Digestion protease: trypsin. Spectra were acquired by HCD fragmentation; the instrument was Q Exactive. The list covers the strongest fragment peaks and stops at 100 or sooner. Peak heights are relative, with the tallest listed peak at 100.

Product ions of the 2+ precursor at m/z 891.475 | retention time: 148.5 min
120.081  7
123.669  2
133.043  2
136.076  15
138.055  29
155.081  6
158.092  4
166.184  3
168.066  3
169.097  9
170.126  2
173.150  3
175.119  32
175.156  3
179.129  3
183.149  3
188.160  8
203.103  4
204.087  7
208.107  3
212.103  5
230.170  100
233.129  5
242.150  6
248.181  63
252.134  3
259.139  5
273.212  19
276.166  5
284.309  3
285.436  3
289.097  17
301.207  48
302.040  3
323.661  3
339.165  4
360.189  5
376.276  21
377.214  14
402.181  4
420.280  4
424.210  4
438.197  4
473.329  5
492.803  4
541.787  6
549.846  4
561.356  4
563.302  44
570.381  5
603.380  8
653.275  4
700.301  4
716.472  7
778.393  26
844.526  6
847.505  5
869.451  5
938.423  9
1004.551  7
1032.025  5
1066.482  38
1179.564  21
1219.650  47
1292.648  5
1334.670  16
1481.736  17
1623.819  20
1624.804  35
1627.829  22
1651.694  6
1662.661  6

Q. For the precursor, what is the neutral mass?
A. 1780.935 Da, from (m/z − 1.00728) × 2.

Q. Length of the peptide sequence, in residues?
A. Residue count: 13.

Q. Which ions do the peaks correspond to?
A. whole tag (230.170), b1 (301.207), y10 (1219.650), b3 (563.302), b7 (1066.482), y1 (175.119), b5 (778.393), b8 (1179.564), a1 (273.212), y12 (1481.736), int QC[Carbamidomethyl] (289.097), y11 (1334.670), y3 (377.214), b6 (938.423), y5 (603.380), imm(F) (120.081), y8 (1004.551), y6 (716.472), int QI (242.150), y7 (844.526), b9 (1292.648), y3-17 (360.189), y2 (276.166), y2-17 (259.139), int C[Carbamidomethyl]QI (402.181), y1-17 (158.092), a2 (420.280), int TT (203.103), imm(C(cam)) (133.043)

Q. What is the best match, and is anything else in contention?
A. [TMT6plex]-AFDSQC[Carbamidomethyl]QILLTTR, probability 0.99